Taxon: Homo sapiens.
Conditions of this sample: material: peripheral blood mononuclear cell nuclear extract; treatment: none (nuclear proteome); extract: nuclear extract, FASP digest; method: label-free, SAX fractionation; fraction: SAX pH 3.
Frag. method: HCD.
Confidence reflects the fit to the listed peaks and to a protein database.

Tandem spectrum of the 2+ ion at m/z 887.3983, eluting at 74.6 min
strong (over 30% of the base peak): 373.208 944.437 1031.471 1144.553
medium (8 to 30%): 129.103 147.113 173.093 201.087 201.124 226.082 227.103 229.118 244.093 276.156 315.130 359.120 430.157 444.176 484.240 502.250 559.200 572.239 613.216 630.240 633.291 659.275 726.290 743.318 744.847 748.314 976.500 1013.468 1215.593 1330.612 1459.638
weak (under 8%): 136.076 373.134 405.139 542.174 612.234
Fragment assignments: y1 at 147.11 | y2 at 276.16 | y3 at 373.21 | y4 at 502.25 | y5 at 633.29 | y6 at 748.31 | y8 at 944.44 | y9 at 1031.47 | y10 at 1144.55 | y11 at 1215.59 | y12 at 1330.61 | b2 at 201.09 | b3 at 315.13 | b4 at 444.18 | b5 at 559.20 | b6 at 630.24 | b7 at 743.32 | y1-18 at 129.10 | y4-18 at 484.24 | y9-18 at 1013.47 | b5-17 at 542.17 | b6-17 at 613.22 | b7-17 at 726.29 | a2 at 173.09 | int. LS at 201.12 | int. EN-18 at 226.08 | int. EP at 227.10 | int. EN at 244.09 | int. NED at 359.12 | int. ENE at 373.13 | int. NEDA at 430.16 | int. PVDME at 572.24
Best hit: AENEDALSPVDMEPEK
Posterior probability: 99%
Other candidates: none found
Elemental formula: C73H116N18O31S
Monoisotopic mass: 1772.7775 Da
Intensity explained: 88%
From protein: Neurabin-2 (PPP1R9B, Q96SB3)
Location: 651-666
Precursor neutral mass: 1772.782 Da
Residues the ladder does not order: A1-E2, P9-V10